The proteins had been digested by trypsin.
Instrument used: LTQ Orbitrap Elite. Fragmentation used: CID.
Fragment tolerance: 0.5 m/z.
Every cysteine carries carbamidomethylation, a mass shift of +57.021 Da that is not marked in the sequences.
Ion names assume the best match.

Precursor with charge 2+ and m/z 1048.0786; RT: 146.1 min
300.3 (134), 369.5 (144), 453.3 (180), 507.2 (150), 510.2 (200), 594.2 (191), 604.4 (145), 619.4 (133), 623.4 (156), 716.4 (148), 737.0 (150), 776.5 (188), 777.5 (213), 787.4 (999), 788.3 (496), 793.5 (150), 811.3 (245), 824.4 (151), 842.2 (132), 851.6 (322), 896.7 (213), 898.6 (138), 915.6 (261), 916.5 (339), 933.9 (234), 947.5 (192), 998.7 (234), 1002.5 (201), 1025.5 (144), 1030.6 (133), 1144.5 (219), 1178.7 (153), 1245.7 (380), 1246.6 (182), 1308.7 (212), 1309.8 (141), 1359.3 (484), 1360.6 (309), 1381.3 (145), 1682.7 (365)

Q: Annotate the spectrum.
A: 300.3 = b2 | 510.2 = b4 | 619.4 = y5 | 623.4 = b5 | 737.0 = y13 2+ | 787.4 = y7 | 788.3 = y7 isotope | 793.5 = y14 2+ | 842.2 = y15 2+ | 898.6 = y16 2+ | 915.6 = y8 | 1025.5 = y9-H2O | 1144.5 = y10 | 1245.7 = y11 | 1246.6 = y11 isotope | 1308.7 = b11 | 1309.8 = b11 isotope | 1359.3 = y12 | 1682.7 = y15

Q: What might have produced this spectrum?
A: WLIPLLNTTQQPALAEMR
ID confidence: 99%

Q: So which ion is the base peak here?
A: mz=787.4; ion=y7; description=the last 7 residues (PALAEMR), charge 1+

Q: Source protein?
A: Dipeptidyl carboxypeptidase (dcp, P24171), residues 217 to 234.

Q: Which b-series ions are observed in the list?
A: b2, b4, b5 and b11.